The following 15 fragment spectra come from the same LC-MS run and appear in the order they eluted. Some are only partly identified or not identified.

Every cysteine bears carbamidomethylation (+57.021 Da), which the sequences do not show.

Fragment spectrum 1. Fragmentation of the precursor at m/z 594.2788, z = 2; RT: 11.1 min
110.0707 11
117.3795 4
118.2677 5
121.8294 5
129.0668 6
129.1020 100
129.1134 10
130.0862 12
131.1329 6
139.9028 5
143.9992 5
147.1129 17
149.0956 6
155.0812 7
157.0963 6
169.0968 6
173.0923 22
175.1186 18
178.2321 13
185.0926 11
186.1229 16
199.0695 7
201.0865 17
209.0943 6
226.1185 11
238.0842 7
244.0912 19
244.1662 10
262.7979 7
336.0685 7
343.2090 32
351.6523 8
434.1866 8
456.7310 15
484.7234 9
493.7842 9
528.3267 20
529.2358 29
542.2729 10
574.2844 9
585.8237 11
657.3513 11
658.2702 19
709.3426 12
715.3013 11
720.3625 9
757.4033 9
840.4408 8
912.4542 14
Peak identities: nothing assigned
Likeliest peptide: no reliable match

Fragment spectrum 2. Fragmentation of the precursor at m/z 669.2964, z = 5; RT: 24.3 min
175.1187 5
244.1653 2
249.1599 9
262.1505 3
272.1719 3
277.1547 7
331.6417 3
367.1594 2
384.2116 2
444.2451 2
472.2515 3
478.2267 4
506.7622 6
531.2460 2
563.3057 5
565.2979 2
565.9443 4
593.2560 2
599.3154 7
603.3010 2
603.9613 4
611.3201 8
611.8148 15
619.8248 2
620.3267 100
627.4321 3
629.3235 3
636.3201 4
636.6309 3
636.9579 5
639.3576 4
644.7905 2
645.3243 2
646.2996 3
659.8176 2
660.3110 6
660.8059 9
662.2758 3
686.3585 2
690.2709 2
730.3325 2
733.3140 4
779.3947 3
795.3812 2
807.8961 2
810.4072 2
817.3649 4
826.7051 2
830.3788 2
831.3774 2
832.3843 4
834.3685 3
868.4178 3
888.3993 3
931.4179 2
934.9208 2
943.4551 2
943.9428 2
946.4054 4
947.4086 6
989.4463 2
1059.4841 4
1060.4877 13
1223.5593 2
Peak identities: nothing assigned
Likeliest peptide: unknown
Seems to contain ions of: YLATASTMDHAR [z=2] - y1 175.1187, b2 277.1547, y6 730.3325, y7 817.3649, y8 888.3993, y9 989.4463, y10 1060.4877

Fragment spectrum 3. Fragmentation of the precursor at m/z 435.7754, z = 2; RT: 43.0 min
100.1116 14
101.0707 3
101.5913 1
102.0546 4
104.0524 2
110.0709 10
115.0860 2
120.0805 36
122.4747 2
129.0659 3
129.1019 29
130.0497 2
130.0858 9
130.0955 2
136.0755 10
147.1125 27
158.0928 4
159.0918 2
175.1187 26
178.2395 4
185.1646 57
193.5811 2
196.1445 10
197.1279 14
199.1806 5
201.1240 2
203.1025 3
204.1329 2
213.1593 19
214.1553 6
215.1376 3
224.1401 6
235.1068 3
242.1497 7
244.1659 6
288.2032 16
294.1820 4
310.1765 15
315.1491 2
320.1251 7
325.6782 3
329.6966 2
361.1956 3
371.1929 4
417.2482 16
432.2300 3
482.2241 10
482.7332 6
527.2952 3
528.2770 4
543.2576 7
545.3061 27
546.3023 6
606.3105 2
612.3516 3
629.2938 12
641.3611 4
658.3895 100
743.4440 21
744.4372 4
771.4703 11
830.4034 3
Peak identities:
175.1187,y1 +R
288.2032,y2 +L
417.2482,y3 +E
545.3061,y4 +Q
658.3895,y5 +L
329.6966,y5 2+
771.4703,y6 +I
213.1593,b2 +VI
158.0928,y1-NH3
527.2952,y4-H2O
528.2770,y4-NH3
641.3611,y5-NH3
185.1646,a2
214.1553,internal LQ-CO
242.1497,internal LQ
371.1929,internal LQE
101.0707,imm. Q
102.0546,imm. E
Likeliest peptide: VILQELR
Assignment confidence: near certain, 98%
Calculated monoisotopic mass: 869.5335 Da; Share of listed intensity explained: 49%; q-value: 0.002

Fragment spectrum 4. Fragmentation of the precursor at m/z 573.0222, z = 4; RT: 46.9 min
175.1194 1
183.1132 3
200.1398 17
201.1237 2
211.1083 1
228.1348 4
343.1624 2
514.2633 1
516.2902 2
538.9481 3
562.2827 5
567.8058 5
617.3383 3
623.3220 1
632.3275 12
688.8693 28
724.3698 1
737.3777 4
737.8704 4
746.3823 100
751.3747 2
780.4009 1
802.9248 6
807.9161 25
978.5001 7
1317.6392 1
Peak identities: nothing assigned
Likeliest peptide: unknown
Seems to contain ions of: NLDIERPTYTNLNR [z=3] - y1 175.1194, b2 228.1348, b3 343.1624, y4 516.2902, y5 617.3383, y6 780.4009, y8 978.5001, b11 1317.6392

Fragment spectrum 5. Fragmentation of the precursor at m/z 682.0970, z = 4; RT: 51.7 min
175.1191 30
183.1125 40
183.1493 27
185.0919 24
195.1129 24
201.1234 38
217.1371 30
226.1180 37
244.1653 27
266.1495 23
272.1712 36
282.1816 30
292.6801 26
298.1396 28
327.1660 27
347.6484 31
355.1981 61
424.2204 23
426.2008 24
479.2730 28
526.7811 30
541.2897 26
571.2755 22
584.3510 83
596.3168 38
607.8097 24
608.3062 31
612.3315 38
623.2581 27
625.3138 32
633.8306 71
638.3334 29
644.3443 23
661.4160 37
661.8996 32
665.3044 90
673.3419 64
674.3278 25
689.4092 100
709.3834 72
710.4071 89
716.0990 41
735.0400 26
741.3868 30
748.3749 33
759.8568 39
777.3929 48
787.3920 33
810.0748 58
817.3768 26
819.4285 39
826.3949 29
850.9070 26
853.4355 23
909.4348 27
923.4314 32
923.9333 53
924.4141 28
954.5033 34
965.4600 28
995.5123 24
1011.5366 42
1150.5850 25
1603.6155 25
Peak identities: nothing assigned
Likeliest peptide: unknown

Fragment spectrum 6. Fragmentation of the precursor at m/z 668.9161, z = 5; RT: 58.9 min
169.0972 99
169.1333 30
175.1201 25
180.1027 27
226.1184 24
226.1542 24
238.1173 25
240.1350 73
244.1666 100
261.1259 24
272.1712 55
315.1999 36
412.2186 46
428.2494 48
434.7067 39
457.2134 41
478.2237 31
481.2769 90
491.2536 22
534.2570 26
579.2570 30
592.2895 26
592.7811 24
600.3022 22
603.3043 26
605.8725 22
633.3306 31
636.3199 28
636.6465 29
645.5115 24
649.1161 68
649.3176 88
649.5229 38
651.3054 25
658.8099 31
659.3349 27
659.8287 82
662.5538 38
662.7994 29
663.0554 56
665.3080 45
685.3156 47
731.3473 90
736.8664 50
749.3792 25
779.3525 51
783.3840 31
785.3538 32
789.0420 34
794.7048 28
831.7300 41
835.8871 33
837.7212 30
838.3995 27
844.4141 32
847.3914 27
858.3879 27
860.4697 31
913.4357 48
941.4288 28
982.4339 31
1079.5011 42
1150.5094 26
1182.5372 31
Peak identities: nothing assigned
Likeliest peptide: not identified

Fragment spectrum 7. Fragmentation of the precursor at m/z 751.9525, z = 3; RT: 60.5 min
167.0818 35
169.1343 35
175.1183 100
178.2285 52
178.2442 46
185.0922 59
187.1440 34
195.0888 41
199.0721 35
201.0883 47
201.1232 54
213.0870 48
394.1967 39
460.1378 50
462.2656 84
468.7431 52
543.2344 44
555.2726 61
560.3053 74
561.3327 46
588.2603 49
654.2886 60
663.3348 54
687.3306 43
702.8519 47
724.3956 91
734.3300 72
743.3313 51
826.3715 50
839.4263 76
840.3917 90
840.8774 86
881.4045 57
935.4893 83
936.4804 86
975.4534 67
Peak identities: nothing assigned
Likeliest peptide: no peptide assigned

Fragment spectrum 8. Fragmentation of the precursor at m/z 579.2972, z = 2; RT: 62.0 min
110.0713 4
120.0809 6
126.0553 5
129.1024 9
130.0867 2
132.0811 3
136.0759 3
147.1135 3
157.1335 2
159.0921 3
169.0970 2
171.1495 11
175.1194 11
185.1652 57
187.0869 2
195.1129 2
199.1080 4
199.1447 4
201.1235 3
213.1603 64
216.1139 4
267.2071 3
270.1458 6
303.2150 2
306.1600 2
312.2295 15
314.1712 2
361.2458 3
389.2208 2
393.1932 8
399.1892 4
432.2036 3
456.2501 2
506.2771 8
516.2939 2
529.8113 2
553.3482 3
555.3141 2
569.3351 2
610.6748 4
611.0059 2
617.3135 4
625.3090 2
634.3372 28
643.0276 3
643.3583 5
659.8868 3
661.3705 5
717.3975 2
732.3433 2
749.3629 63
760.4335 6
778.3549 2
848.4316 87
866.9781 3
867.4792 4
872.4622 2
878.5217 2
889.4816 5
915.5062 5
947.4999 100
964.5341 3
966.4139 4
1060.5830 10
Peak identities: nothing assigned
Likeliest peptide: no reliable match

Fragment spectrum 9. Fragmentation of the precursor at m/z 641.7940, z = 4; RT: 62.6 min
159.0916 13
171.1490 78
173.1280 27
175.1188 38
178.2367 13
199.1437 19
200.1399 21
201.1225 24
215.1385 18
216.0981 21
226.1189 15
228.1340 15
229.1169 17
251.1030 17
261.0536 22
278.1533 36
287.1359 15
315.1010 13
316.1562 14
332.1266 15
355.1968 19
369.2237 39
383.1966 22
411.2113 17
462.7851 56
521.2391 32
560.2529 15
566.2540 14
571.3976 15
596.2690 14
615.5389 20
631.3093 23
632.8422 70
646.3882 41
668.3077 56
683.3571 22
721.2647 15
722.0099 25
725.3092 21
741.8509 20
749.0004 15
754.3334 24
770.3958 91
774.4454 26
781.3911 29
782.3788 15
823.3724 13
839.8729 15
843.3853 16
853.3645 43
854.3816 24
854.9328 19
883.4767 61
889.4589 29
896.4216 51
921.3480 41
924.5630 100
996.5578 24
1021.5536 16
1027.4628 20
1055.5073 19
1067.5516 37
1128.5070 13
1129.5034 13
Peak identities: nothing assigned
Likeliest peptide: no peptide assigned
Seems to contain ions of: QSALISWQPPR [z=2] - y1 175.1188, b2 216.0981, b3 287.1359, y3 369.2237, y6 770.3958, y7 883.4767, y8 996.5578

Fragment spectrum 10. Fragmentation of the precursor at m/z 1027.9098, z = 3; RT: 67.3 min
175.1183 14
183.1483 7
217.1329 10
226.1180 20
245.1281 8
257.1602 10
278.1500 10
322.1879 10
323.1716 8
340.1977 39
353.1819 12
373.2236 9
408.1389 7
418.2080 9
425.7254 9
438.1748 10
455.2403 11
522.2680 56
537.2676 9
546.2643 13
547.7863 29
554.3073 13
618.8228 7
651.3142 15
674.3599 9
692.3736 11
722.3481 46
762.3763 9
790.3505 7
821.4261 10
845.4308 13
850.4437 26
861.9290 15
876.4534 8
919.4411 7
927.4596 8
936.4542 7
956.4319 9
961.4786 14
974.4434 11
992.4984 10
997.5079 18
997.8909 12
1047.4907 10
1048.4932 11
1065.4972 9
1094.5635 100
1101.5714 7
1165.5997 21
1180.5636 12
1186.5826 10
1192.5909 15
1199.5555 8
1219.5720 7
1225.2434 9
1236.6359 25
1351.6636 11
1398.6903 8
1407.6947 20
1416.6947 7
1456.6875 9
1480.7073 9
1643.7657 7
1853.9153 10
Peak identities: nothing assigned
Likeliest peptide: unassigned

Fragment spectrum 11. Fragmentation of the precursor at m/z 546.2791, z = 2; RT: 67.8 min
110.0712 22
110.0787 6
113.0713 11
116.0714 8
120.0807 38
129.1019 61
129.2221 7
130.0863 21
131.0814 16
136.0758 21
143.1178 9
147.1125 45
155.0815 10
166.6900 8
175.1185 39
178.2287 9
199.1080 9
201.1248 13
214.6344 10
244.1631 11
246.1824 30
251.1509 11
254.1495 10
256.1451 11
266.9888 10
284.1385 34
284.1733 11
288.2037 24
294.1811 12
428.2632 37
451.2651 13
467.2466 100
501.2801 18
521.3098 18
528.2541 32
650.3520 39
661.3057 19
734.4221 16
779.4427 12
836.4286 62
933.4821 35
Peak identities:
147.1125,y1 +K
294.1811,y2 +F
521.3098,y5 +GGL
650.3520,y6 +E
836.4286,y7 +W
933.4821,y8 +P
467.2466,y8 2+
129.1019,y1-H2O
130.0863,y1-NH3
131.0814,a2
199.1080,internal TP
256.1451,internal PW-CO
284.1385,internal PW
120.0807,imm. F
Likeliest peptide: GTPWEGGLFK
Assignment confidence: very likely, 95%
Calculated monoisotopic mass: 1090.5447 Da; Share of listed intensity explained: 54%; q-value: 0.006

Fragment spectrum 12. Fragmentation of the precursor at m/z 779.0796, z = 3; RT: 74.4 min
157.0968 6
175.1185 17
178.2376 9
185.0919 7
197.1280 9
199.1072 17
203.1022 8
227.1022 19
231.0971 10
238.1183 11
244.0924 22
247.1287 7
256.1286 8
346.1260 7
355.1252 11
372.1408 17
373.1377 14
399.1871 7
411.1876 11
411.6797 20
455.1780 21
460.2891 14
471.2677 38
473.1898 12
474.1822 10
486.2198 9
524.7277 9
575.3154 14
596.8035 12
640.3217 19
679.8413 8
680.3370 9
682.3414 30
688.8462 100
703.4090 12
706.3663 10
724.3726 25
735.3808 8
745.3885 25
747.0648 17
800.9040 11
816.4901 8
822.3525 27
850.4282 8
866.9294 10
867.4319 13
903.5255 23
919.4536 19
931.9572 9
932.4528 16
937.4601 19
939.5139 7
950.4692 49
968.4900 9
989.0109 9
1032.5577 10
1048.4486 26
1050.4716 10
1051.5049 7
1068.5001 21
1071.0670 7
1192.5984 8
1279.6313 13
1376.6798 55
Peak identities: nothing assigned
Likeliest peptide: no confident match

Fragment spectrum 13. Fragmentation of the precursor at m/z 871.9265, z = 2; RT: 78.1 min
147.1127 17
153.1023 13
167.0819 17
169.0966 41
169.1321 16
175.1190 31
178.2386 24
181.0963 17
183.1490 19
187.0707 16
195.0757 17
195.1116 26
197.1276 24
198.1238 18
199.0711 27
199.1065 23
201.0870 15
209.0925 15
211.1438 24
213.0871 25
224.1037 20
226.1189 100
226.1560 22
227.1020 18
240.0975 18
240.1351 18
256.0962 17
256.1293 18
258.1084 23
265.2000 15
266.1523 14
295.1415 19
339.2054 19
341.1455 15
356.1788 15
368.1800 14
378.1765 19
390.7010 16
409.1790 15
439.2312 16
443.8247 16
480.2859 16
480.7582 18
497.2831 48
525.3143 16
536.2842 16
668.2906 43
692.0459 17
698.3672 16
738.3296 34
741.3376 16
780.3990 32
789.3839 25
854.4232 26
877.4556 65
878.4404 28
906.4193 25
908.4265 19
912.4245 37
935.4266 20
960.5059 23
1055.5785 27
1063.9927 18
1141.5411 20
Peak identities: nothing assigned
Likeliest peptide: no peptide assigned

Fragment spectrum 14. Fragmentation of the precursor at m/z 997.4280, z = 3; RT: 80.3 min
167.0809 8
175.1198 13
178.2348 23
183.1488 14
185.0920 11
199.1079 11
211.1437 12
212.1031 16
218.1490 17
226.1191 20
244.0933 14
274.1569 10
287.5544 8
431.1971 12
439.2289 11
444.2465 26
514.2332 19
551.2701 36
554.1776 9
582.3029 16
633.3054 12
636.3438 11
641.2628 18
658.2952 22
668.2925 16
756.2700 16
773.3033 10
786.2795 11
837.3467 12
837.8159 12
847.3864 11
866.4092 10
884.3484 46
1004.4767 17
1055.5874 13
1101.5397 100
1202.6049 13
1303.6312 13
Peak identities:
218.1490,y2 +AK
444.2465,y4 +PE
1004.4767,y9
1101.5397,y10 +P
551.2701,y10 2+
1202.6049,y11 +T
1303.6312,y12 +T
658.2952,internal PPFQGM
Likeliest peptide: MDSS[Phospho]NTQGIENPGFETTPPFQGMPEAK
Assignment confidence: long shot, 25%
Close rivals: MDS[Phospho]SNTQGIENPGFETTPPFQGMPEAK (long shot, 20%); MDSSNT[Phospho]QGIENPGFETTPPFQGMPEAK (long shot, 10%)
Positional isomers that this scan does not fully resolve.

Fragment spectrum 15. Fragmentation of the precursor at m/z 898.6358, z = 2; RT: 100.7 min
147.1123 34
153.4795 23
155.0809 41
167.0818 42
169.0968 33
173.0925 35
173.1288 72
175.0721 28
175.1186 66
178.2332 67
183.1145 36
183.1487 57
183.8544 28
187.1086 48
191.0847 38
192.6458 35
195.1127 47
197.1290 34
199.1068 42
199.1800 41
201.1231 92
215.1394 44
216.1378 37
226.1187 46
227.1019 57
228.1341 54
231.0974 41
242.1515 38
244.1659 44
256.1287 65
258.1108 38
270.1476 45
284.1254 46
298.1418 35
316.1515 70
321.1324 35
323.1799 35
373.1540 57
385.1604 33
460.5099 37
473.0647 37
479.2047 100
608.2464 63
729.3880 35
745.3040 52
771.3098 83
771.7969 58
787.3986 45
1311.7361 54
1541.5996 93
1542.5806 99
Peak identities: nothing assigned
Likeliest peptide: unknown

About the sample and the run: The origin of the sample is Mus musculus. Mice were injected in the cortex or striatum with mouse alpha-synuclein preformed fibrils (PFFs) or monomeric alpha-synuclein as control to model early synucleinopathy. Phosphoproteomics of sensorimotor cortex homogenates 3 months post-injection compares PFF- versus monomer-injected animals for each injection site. Sample conditions: strain: C57; material: sensorimotor cortex homogenate; treatment: monomeric alpha-synuclein (control); time: 3 months post-injection; extract: phosphopeptide enrichment (PolyMAC). Protein digestion was performed with trypsin. For these measurements the instrument was Orbitrap Fusion Lumos and fragmentation was done by HCD.